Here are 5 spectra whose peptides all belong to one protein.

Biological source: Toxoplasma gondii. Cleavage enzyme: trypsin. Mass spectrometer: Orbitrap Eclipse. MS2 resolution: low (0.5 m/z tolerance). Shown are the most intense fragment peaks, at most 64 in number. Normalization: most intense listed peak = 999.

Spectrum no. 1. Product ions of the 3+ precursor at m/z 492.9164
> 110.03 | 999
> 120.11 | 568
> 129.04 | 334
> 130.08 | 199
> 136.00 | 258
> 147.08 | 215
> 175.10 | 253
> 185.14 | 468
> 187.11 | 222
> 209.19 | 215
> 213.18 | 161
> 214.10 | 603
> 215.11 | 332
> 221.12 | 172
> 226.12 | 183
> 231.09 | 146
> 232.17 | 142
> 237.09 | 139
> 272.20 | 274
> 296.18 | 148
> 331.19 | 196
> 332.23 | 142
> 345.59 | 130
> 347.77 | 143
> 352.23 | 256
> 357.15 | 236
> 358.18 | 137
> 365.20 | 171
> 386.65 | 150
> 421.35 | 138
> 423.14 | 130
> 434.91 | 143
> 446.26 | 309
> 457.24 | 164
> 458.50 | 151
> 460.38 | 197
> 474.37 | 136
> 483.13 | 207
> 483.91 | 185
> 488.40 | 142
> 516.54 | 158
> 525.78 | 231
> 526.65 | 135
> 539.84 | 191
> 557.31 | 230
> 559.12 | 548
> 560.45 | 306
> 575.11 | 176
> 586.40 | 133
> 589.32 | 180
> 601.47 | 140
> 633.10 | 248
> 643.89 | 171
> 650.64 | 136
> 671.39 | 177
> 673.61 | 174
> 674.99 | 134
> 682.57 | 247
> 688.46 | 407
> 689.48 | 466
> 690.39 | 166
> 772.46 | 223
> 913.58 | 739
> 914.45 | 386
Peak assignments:
147.08 y1
557.31 y4
913.58 y7
457.24 y7++
525.78 y8++
633.10 y10++
682.57 y11++
213.18 b2
331.19 b6++
129.04 y1-H2O
296.18 b3-H2O
185.14 a2
110.03 imm H
136.00 imm Y
914.45 y7 M+1
Top candidate: IVTLHPC(+57.02)VSC(+57.02)YK, probability 99%

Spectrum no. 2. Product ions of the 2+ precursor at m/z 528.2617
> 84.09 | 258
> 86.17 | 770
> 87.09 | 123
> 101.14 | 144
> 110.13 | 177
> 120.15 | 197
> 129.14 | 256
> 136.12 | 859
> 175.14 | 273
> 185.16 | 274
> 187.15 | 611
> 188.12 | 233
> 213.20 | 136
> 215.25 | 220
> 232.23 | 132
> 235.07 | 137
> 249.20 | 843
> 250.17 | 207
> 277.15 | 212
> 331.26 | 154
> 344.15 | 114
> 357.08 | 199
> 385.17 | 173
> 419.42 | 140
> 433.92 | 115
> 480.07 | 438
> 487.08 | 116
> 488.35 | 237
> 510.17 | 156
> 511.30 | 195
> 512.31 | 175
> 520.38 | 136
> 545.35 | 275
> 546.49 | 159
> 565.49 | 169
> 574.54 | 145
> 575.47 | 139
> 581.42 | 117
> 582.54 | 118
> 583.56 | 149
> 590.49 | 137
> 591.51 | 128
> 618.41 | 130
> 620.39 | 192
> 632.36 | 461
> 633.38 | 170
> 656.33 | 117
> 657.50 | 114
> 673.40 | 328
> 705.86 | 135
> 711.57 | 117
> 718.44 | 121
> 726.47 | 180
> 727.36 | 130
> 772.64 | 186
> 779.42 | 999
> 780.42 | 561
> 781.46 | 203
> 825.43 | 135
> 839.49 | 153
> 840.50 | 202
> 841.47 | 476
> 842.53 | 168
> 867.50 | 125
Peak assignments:
175.14 y1
488.35 y4
545.35 y5
632.36 y6
779.42 y7
277.15 b2
511.30 b4
249.20 a2
86.17 imm L/I
120.15 imm F
633.38 y6 M+1
780.42 y7 M+1
Top candidate: YIFSGPSER, probability 99%

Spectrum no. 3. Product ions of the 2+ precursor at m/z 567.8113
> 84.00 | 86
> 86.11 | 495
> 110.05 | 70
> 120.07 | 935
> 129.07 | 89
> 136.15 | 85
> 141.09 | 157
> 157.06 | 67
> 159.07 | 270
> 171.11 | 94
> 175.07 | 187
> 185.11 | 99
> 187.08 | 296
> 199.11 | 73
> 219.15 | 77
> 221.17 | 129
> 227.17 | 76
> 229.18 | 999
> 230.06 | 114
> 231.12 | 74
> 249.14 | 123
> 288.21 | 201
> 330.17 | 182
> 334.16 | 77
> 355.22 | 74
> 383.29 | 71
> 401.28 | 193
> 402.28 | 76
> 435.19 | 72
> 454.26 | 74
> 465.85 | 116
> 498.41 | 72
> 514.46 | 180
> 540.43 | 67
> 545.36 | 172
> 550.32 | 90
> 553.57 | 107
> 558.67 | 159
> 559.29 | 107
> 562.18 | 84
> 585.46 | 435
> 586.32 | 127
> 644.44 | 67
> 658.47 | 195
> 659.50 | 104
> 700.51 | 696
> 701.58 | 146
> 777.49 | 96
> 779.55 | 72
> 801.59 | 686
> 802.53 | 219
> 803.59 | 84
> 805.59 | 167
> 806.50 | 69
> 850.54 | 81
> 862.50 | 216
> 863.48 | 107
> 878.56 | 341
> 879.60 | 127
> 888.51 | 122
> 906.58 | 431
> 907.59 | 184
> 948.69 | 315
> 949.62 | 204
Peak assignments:
175.07 y1
288.21 y2
514.46 y4
585.46 y5
700.51 y6
801.59 y7
948.69 y8
187.08 b2
334.16 b3
435.19 b4
550.32 b5
157.06 y1-H2O
383.29 y3-H2O
159.07 a2
401.28 y3 or y7++
86.11 imm L/I
120.07 imm F
586.32 y5 M+1
701.58 y6 M+1
802.53 y7 M+1
949.62 y8 M+1
Top candidate: GEFTDALLLR, probability 99%

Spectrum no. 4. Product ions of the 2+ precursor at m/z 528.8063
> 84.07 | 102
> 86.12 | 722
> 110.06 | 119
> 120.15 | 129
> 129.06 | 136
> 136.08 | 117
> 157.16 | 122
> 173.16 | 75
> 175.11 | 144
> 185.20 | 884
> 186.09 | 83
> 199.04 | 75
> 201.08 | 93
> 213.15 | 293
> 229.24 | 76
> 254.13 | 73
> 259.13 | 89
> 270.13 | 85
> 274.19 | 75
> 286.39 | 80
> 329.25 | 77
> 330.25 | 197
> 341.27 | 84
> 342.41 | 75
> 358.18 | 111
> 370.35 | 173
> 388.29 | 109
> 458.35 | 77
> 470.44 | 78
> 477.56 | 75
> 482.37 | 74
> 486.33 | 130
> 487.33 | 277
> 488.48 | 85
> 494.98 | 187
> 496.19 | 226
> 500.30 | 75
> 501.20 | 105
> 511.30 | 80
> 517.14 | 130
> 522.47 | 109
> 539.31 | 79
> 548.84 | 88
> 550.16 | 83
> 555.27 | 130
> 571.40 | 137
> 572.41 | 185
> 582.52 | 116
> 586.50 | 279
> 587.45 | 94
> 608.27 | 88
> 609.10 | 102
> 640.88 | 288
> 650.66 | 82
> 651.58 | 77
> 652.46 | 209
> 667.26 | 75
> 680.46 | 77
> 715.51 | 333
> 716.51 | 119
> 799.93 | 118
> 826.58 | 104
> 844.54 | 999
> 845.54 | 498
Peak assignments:
175.11 y1
274.19 y2
388.29 y3
487.33 y4
586.50 y5
715.51 y6
844.54 y7
213.15 b2
157.16 y1-H2O
370.35 y3-H2O
470.44 y4-NH3
185.20 a2
488.48 y4 M+1
587.45 y5 M+1
716.51 y6 M+1
845.54 y7 M+1
Top candidate: LVEEVVNVR, probability 99%

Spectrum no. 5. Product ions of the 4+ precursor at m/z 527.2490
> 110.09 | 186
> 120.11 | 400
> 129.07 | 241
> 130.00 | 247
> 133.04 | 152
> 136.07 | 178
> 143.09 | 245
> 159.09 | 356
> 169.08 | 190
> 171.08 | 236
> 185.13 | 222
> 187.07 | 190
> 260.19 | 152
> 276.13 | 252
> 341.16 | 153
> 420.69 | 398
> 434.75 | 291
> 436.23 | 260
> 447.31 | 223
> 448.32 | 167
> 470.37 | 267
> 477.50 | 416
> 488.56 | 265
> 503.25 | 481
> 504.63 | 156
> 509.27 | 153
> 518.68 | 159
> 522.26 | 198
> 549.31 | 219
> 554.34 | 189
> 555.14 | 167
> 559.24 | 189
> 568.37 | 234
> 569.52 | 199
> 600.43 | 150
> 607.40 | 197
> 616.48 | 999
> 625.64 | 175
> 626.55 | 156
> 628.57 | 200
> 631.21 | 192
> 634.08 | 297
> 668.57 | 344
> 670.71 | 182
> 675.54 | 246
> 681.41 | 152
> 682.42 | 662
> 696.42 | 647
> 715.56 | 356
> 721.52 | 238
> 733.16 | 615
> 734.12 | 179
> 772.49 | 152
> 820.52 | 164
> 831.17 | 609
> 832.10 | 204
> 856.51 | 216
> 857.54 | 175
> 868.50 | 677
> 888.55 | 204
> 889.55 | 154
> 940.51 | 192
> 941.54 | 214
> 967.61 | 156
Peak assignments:
772.49 y7
436.23 y8++
504.63 y9++
675.54 y12++
733.16 y13++
831.17 y15++
888.55 y16++
171.08 b2
856.51 b8
129.07 y1-H2O
187.07 y2-NH3
143.09 a2
110.09 imm H
Top candidate: VAC(+57.02)DPVDVLEHVAAHC(+57.02)EGK, probability 99%

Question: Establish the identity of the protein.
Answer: Cysteine repeat modular protein B (TGRH88_015880, A0A7J6KC99).